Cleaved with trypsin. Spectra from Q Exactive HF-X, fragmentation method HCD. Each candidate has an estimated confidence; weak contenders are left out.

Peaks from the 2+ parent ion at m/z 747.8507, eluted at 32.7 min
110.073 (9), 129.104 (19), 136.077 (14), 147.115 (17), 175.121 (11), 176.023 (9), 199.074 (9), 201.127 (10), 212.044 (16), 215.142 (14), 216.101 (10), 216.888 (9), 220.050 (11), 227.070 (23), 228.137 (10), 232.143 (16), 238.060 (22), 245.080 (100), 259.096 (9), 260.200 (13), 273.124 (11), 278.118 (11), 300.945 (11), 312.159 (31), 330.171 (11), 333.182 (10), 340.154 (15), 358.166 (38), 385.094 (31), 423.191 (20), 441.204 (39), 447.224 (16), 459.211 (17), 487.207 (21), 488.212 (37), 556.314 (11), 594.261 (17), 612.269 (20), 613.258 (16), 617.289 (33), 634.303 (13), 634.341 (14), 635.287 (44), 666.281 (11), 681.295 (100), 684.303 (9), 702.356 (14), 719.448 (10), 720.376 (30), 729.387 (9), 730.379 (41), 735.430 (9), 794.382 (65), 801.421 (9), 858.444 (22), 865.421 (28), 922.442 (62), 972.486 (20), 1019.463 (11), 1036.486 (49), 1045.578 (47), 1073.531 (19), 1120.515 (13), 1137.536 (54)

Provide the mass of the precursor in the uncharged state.
By the relation M = (m/z − 1.00728) × 2, M is 1493.687 Da.

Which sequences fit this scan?
EDITNGAISM[+15.9949]NGEK
Reliability: 99%
Competing matches: nothing close

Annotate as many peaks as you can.
129.104: y1-H2O | 147.115: y1 | 201.127: internal IS | 215.142: internal IT | 216.101: internal TN | 227.070: b2-H2O | 245.080: b2 | 273.124: internal TNG | 330.171: a3 | 333.182: y3 | 340.154: b3-H2O | 358.166: b3 | 441.204: b4-H2O | 447.224: y4 | 459.211: b4 | 594.261: y5 | 612.269: b6-H2O | 613.258: b6-NH3 | 681.295: y6 | 730.379: y7-CH4SO | 794.382: y7 | 801.421: y8-CH4SO | 858.444: y9-CH4SO | 865.421: y8 | 922.442: y9 | 972.486: y10-CH4SO | 1019.463: y10-NH3 | 1036.486: y10 | 1073.531: y11-CH4SO | 1120.515: y11-NH3 | 1137.536: y11

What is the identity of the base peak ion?
m/z 681.295 is labelled y6, which refers to the last 6 residues (SMNGEK), charge 1+.